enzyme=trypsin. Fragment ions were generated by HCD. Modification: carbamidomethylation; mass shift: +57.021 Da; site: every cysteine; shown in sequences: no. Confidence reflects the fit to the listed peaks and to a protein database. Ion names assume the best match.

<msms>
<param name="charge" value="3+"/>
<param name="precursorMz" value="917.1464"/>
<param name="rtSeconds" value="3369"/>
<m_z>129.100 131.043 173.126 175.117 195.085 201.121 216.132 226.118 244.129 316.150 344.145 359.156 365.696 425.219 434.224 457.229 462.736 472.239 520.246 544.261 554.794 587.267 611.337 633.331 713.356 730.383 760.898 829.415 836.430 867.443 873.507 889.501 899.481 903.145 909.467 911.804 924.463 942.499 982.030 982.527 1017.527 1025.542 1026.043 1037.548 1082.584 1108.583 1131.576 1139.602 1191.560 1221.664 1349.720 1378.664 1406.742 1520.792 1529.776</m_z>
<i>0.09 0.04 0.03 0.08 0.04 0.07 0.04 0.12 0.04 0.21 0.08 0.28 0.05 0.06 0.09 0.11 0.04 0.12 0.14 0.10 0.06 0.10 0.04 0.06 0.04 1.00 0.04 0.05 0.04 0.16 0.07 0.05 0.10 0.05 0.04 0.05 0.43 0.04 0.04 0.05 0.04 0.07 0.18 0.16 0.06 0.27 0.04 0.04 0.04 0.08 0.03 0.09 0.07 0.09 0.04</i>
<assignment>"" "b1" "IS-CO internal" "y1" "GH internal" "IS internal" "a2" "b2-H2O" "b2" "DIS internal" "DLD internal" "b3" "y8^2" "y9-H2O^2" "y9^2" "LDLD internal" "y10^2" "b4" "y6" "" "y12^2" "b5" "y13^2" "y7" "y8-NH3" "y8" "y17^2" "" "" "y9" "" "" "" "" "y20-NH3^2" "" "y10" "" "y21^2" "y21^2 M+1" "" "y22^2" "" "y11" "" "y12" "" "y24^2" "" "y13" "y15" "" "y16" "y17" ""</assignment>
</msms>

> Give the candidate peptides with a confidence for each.
(carb)-SLDLDISKTNVNGGAIALGHPLGGSGSR [99%]

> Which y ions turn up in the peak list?
y1, y6, y7, y8, y9, y10, y11, y12, y13, y15, y16, y17, y21, y22 and y24.